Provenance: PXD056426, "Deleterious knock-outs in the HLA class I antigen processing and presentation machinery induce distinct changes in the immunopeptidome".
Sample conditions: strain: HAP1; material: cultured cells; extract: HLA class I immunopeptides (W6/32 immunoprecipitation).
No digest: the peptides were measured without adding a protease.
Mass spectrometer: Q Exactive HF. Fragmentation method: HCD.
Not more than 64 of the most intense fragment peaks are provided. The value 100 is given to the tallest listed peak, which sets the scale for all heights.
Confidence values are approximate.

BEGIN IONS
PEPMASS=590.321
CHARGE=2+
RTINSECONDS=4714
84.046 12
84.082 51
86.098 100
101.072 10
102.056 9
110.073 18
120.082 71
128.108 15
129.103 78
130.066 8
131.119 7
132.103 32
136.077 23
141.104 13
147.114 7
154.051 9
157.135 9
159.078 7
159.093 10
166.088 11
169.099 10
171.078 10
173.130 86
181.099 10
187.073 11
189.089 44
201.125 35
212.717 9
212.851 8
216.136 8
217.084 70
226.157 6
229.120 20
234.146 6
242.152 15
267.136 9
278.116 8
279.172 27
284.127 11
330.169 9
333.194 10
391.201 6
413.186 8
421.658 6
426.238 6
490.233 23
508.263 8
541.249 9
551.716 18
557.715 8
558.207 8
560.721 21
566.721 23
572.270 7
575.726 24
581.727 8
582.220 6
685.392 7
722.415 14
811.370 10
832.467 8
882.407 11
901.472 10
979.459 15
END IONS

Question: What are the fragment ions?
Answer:
132.10 y1+ +L
279.17 y2+ +F
722.42 y6+
217.08 b2+ +SE
330.17 b3+ +L
901.47 b8+
832.47 y7-H2O+
189.09 a2+
84.05 Imm-E-H2O
84.08 Imm-K-NH3
86.10 Imm-L/I
101.07 Imm-Q
102.06 Imm-E
120.08 Imm-F

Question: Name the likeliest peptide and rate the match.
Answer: SELQSKVEFL
Confidence in the match: 0.99
Alternative assignments: none found

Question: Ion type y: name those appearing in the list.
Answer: y1, y2 and y6.

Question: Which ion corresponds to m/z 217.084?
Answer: m/z 217.084 corresponds to b2+, i.e. the first 2 residues (SE), charge 1+.